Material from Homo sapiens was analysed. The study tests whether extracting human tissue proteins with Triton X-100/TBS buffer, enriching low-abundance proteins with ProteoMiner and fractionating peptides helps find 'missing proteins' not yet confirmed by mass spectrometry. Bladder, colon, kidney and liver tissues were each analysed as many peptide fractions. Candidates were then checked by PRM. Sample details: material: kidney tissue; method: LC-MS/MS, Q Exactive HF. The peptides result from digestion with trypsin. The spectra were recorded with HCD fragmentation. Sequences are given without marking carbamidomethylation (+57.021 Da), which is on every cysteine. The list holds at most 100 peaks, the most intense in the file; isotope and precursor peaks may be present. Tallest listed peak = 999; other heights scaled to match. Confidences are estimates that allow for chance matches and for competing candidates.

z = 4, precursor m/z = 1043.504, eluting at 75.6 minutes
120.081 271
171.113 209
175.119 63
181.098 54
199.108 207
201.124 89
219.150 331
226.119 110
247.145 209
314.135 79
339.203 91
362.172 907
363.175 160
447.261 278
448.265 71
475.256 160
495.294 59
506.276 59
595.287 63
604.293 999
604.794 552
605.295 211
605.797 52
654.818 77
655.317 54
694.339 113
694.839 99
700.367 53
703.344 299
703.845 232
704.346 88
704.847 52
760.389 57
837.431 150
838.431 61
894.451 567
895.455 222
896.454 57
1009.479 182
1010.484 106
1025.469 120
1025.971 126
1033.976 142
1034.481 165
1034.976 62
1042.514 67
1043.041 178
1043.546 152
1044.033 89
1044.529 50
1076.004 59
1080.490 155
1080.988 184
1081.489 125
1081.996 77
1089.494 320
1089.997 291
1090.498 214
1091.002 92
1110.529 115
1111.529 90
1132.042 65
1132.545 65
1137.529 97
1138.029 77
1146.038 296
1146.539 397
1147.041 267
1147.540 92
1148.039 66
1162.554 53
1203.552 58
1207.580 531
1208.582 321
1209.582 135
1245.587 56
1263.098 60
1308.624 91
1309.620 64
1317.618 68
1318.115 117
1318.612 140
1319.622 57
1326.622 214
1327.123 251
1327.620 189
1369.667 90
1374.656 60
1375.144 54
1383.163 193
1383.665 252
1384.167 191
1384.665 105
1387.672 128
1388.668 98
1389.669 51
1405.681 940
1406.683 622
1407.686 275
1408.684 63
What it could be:
#1 FVDIPQLGVSDKENNSAHNEQNSQIPTPTDGPSFTVMR selected as M+1 90%
Mods: none
Explained intensity: 74%
From protein: Cordon-bleu protein-like 1 (COBLL1, Q53SF7)
Residues: 1030-1067
Precursor neutral mass: 4169.987 Da (M+1 peak)
Ions assigned:
* 604.293 = y11^2
* 1405.681 = y13
* 362.172 = b3
* 1406.683 = y13 iso1
* 894.451 = y8
* 604.794 = y11^2 iso1
* 1207.580 = y11
* 219.150 = a2
* 1208.582 = y11 iso1
* 703.344 = y13^2
* 447.261 = a4
* 1407.686 = y13 iso2
* 120.081 = Imm-F
* 1383.665 = b25^2 iso1
* 1327.123 = b24^2 iso1
* 703.845 = y13^2 iso1
* 895.455 = y8 iso1
* 1326.622 = b24^2
* 605.295 = y11^2 iso2
* 171.113 = int(LG)
* 247.145 = b2
* 199.108 = int(PT)
* 1383.163 = b25^2
* 1384.167 = b25^2 iso2
* 1327.620 = b24^2 iso2
* 1009.479 = y9
* 363.175 = b3 iso1
* 475.256 = b4
* 837.431 = y7
* 1318.612 = b24-H2O^2 iso2
* 1209.582 = y11 iso2
* 1387.672 = y13-H2O
* 1318.115 = b24-H2O^2 iso1
* 1110.529 = y10
* 694.339 = y13-H2O^2
* 226.119 = int(PQ)
* 1010.484 = y9 iso1
* 1384.665 = b25^2 iso3
* 694.839 = y13-H2O^2 iso1
* 1388.668 = y13-H2O iso1
* 1308.624 = y12
* 339.203 = int(IPQ)
* 1111.529 = y10 iso1
* 201.124 = int(TV)
* 704.346 = y13^2 iso2
* 314.135 = int(PTD)
* 654.818 = y12^2
* 448.265 = a4 iso1
* 1317.618 = b24-H2O^2
* 1309.620 = y12 iso1
* 175.119 = y1
* 1408.684 = y13 iso3
* 595.287 = y11-H2O^2
* 838.431 = y7 iso1
* 1374.656 = b25-NH3^2
* 495.294 = int(PQLGV)
* 506.276 = y4
* 896.454 = y8 iso2
* 655.317 = y12^2 iso1
* 181.098 = int(PT-H2O)
* 700.367 = b6
* 704.847 = y13^2 iso3
* 605.797 = y11^2 iso3
* 1389.669 = y13-H2O iso2